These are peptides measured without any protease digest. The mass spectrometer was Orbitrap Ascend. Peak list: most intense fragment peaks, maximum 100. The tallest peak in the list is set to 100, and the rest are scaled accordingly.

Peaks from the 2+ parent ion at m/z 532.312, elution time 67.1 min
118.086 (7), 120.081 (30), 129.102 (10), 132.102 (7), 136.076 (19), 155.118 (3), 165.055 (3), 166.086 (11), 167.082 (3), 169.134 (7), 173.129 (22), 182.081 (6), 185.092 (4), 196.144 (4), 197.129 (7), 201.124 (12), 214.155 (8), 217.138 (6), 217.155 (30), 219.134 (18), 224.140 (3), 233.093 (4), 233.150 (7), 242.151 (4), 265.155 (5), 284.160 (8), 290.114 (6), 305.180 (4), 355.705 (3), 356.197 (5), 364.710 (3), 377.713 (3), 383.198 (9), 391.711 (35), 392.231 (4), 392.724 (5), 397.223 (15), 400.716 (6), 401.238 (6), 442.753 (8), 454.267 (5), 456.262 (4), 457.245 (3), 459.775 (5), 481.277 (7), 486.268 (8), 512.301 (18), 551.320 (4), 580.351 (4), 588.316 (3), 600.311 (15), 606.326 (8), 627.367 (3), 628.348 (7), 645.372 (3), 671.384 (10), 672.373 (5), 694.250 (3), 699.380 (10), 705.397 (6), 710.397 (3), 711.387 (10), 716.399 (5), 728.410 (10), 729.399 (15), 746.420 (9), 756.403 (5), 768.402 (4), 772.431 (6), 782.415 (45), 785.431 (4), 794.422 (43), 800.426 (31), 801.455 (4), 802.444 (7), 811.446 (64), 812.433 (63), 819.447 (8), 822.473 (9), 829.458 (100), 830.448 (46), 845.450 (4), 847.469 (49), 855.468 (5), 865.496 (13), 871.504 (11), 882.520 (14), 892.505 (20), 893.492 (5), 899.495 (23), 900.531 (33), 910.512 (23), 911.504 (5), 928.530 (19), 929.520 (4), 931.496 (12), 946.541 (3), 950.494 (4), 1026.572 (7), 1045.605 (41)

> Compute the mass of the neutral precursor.
Evaluating 2 × (m/z − 1.00728) gives 1062.609 Da.

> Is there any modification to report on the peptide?
No, there is none to report.

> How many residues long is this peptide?
The peptide is 9 residues long.

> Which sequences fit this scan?
QLKQFTTVV - 99%

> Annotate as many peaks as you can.
y1+ 118.086; y2+ 217.155; y7+ 822.473; b2+ 242.151; b5+ 645.372; b6+ 746.420; b7+ 847.469; b8+ 946.541; y4-H2O+ 401.238; b2-H2O+ 224.140; b4-NH3+ 481.277; b5-H2O+ 627.367; b5-NH3+ 628.348; b6-H2O+ 728.410; b6-NH3+ 729.399; b6-H2O++ 364.710; b7-H2O+ 829.458; b7-NH3+ 830.448; b8-H2O+ 928.530; b8-NH3+ 929.520; a2+ 214.155; imm(F) 120.081